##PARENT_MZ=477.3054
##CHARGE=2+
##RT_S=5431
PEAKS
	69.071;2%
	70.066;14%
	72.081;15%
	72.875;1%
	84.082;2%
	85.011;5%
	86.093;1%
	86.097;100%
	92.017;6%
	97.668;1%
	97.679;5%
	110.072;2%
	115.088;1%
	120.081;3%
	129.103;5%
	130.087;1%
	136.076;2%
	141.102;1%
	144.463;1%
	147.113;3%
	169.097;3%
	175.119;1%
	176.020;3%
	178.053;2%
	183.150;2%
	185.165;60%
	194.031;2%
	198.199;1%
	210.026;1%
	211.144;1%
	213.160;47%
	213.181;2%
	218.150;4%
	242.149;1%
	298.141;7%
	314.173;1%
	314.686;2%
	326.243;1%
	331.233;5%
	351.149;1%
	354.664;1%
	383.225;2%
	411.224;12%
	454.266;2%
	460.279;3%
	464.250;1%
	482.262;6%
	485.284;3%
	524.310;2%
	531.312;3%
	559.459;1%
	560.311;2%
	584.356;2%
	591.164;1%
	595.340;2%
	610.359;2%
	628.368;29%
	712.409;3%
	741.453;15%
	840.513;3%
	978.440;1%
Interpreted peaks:
- y1 +K, 147.113
- y2 +A, 218.150
- y3 +L, 331.233
- y4 +E, 460.279
- y5 +A, 531.312
- y6 +P, 628.368
- y6++, 314.686
- y7 +L, 741.453
- y8 +V, 840.513
- b2 +IV, 213.160
- b3 +L, 326.243
- y1-H2O, 129.103
- y1-NH3, 130.087
- y6-H2O, 610.359
- a2, 185.165
- internal PA-CO, 141.102
- internal PA, 169.097
- internal LP-CO, 183.150
- internal LP, 211.144
- internal PAE, 298.141
- internal AEL, 314.173
- internal LPAE, 411.224
- internal PAELA, 482.262
- imm(P), 70.066
- imm(V), 72.081
- imm(K-NH3), 84.082
- imm(L/I), 86.097
Match: IVLPAELAK
Conf.: 0.99
Modifications: none
Monoisotopic mass: 952.5957 Da
Error: +0.6 ppm
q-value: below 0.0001
Protein's organism: Leishmania tarentolae
Observed mass: 952.596 Da
Residues whose order the peaks leave open: none

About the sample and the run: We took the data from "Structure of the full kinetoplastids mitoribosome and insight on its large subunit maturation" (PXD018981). Organisms in this study: Leishmania tarentolae and Trypanosoma cruzi cruzi. Proteins were cut into peptides with trypsin. Which instrument and fragmentation? Q Exactive and HCD.